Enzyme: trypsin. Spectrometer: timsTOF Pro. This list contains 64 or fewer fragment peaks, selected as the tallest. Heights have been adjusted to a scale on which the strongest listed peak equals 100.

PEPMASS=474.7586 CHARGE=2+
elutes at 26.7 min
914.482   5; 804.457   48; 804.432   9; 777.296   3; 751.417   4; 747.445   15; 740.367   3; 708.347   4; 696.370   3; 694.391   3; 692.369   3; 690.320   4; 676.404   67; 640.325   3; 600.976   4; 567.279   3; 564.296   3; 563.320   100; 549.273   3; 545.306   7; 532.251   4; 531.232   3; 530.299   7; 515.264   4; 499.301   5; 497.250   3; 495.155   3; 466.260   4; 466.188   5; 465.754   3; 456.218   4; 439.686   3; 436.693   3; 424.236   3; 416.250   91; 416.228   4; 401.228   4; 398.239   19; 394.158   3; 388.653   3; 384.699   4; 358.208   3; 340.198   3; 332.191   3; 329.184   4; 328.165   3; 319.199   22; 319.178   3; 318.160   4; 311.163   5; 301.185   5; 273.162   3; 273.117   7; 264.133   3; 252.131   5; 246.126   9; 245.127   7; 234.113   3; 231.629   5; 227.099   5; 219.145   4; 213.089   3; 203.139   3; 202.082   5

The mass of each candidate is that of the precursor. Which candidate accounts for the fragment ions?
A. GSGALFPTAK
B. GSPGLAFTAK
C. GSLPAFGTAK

A fits best. Ion matches (b and y): 8 for A, 3 for B and 2 for C.

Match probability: 99%
Assignments: 202.08 = b3, 245.13 = a4, 273.12 = b4, 273.16 = y5-H2O 2+, 301.19 = y3-H2O, 319.20 = y3, 329.18 = SGAL internal, 398.24 = y4-H2O, 416.25 = y4, 465.75 = precursor-H2O 2+, 466.26 = precursor-H2O 2+ M+1, 515.26 = b6-H2O, 545.31 = y5-H2O, 563.32 = y5, 676.40 = y6, 747.45 = y7, 804.46 = y8